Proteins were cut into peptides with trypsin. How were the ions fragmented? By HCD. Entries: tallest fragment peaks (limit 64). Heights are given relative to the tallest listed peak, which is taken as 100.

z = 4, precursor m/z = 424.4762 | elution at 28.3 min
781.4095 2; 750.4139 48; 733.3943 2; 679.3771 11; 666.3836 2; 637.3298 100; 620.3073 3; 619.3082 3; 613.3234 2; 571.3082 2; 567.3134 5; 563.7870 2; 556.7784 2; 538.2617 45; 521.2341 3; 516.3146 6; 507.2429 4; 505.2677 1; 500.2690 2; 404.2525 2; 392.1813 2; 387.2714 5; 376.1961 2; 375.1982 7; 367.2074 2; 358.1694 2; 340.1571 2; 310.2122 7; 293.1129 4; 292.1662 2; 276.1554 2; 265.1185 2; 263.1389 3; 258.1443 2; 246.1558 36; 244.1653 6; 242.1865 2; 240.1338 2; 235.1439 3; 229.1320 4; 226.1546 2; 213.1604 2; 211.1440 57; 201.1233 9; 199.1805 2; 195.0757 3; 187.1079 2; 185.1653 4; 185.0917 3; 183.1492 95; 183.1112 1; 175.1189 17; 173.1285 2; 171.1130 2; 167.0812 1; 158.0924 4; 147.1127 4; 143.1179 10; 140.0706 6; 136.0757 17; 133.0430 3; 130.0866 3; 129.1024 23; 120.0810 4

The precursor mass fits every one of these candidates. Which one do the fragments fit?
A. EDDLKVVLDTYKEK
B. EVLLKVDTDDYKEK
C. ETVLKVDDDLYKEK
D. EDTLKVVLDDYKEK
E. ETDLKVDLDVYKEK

E fits best. Matched fragment ions of the b and y series: 4 for A, 4 for B, 4 for C, 5 for D and 7 for E.

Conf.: secure
Peak assignments: 129.1024 -> y1-H2O; 136.0757 -> imm Y; 567.3134 -> y4; 147.1127 -> y1; 130.0866 -> y1-NH3; 258.1443 -> y2-H2O; 781.4095 -> y6; 276.1554 -> y2; 666.3836 -> y5; 404.2525 -> y3; 505.2677 -> y8^2